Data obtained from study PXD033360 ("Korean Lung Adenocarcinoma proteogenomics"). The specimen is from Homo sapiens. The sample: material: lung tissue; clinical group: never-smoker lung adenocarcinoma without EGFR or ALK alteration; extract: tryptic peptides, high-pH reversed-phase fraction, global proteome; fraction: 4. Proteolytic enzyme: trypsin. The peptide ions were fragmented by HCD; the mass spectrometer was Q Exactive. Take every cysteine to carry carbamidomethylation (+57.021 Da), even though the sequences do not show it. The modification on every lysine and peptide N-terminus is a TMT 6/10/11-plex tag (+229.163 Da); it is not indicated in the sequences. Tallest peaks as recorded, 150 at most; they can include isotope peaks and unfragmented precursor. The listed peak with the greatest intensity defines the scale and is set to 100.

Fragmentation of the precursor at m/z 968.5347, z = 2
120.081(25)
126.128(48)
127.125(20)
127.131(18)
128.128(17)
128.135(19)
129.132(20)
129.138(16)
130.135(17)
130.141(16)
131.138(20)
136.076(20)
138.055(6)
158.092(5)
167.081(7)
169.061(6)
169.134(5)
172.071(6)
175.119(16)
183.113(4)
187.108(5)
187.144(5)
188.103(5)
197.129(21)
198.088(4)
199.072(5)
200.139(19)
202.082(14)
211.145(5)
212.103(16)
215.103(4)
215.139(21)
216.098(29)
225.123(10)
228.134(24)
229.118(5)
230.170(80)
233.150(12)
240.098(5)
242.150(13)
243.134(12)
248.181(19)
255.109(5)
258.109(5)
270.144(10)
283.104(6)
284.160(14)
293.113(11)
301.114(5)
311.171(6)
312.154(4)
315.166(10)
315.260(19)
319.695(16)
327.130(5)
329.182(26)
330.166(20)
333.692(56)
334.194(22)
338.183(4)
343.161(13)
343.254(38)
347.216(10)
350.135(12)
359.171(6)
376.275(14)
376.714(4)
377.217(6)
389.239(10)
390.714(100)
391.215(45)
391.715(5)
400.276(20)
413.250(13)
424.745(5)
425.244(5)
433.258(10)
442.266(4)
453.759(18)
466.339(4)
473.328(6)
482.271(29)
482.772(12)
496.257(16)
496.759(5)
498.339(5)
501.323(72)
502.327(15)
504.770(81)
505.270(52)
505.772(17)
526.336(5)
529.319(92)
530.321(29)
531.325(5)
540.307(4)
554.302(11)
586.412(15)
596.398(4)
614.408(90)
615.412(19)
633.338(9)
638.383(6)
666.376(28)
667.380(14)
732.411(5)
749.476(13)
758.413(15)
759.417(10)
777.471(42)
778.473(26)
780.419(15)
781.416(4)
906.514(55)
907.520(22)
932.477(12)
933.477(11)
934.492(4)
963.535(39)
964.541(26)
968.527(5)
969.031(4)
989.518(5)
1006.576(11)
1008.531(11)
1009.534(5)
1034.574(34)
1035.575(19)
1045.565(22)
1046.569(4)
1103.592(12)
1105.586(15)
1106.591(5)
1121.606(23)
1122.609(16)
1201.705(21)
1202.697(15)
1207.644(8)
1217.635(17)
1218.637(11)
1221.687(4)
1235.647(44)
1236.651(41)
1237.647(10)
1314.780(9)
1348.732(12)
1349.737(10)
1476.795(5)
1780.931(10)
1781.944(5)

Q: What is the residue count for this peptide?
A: Peptide length = 16 residues.

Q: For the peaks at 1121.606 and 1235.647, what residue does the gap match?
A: The spacing of 114.041 matches asparagine (N), whose residue mass is 114.043.

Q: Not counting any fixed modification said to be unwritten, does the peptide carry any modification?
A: None.

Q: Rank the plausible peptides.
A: IGTIYEGASNIQLNTI (99%)

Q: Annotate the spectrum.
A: 233.15: y2 | 343.25: b1 | 400.28: b2 | 501.32: b3 | 614.41: b4 | 777.47: b5 | 906.51: b6 | 963.54: b7 | 1034.57: b8 | 1121.61: b9 | 1235.65: b10 | 1348.73: b11 | 1476.80: b12 | 215.14: y2-H2O | 329.18: y3-H2O | 330.17: y3-NH3 | 442.27: y4-H2O | 596.40: b4-H2O | 1103.59: b9-H2O | 1217.64: b10-H2O | 315.26: a1 | 473.33: a3 | 586.41: a4 | 749.48: a5 | 1006.58: a8 | 968.53: parent 2+ | 198.09: GAS-H2O internal | 216.10: GAS internal | 240.10: EGA-H2O internal | 258.11: EGA internal | 315.17: SNI internal | 350.14: YEG internal | 136.08: imm. Y | 230.17: tag ion | 126.13: reporter ion | 127.13: reporter ion | 127.13: reporter ion | 128.13: reporter ion | 128.14: reporter ion | 129.13: reporter ion | 129.14: reporter ion | 130.14: reporter ion | 130.14: reporter ion | 131.14: reporter ion | 502.33: b3 isotope | 615.41: b4 isotope | 778.47: b5 isotope | 907.52: b6 isotope | 964.54: b7 isotope | 969.03: parent 2+ isotope | 1035.58: b8 isotope | 1122.61: b9 isotope | 1218.64: b10-H2O isotope | 1236.65: b10 isotope | 1237.65: b10 2nd isotope | 1349.74: b11 isotope

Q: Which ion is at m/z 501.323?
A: It is b3 at m/z 501.323: the first 3 residues (IGT), charge 1+.

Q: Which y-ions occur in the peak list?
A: y2.